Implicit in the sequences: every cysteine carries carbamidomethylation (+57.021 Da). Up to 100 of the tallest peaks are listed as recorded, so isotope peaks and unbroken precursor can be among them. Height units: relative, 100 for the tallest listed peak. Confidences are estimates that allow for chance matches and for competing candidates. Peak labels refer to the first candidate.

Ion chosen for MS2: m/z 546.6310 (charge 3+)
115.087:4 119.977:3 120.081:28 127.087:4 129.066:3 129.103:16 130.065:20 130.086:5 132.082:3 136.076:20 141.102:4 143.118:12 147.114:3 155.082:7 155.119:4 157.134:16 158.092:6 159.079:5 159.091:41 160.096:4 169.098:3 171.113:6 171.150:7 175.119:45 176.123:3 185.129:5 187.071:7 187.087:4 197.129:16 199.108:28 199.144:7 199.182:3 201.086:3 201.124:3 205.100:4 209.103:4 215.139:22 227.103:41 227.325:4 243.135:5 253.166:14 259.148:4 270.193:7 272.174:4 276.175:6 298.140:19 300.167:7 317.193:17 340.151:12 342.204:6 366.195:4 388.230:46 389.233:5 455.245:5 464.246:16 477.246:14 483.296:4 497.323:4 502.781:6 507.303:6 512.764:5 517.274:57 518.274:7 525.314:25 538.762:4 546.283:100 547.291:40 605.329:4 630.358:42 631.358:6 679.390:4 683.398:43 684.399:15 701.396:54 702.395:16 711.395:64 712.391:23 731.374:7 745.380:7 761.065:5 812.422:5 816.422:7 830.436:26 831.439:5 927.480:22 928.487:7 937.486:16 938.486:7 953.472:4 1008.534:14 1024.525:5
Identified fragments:
m/z 711.395: b(6)
m/z 517.274: y(5)
m/z 701.396: y(7)
m/z 388.230: y(4)
m/z 175.119: y(1)
m/z 683.398: a(6)
m/z 630.358: y(6)
m/z 159.091: imm W
m/z 227.103: internal-PE
m/z 199.108: internal-PE-28
m/z 830.436: y(8)
m/z 525.314: b(5)
m/z 215.139: internal-LE-28
m/z 927.480: y(9)
m/z 298.140: internal-PEA
m/z 317.193: y(3)
m/z 157.134: internal-AL-28
m/z 464.246: y(9)(2+)
m/z 937.486: b(8)
m/z 702.395: y(7) isotope
m/z 684.399: a(6) isotope
m/z 253.166: b(2)-17
m/z 1008.534: b(9)
m/z 270.193: b(2)
m/z 938.486: b(8) isotope
m/z 300.167: y(3)-17
m/z 928.487: y(9) isotope
m/z 518.274: y(5) isotope
m/z 158.092: y(1)-17
m/z 631.358: y(6) isotope
m/z 507.303: b(5)-18
m/z 185.129: internal-AL
m/z 455.245: y(9)-18(2+)
m/z 812.422: y(8)-18
m/z 831.439: y(8) isotope
m/z 243.135: internal-LE
m/z 389.233: y(4) isotope
m/z 497.323: a(5)
m/z 160.096: imm W isotope
m/z 141.102: internal-PA-28
m/z 127.087: b(2)-17(2+)
m/z 169.098: internal-PA
m/z 201.086: internal-EA
m/z 176.123: y(1) isotope
Best candidate: LRPASWPEALEAAAR
Estimated confidence: 99%
Alternative assignments: none found
Modifications: none
Formula: C73H116N22O21
Monoisotopic mass: 1636.8685 Da
Intensity explained: 63%
Bonds covered: 10 of 14
Protein's organism: Paracoccus denitrificans
Order not fixed by the main ion series: L1-R2, P3-S5

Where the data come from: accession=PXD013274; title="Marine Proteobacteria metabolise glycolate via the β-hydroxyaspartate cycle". Source species: Paracoccus denitrificans PD1222. Experimental condition: strain: PD1222; material: cells; time: mid-exponential phase; extract: SDS lysate, tryptic peptides (SP3). Protein digestion was performed with trypsin. Note that the instrument was Q Exactive.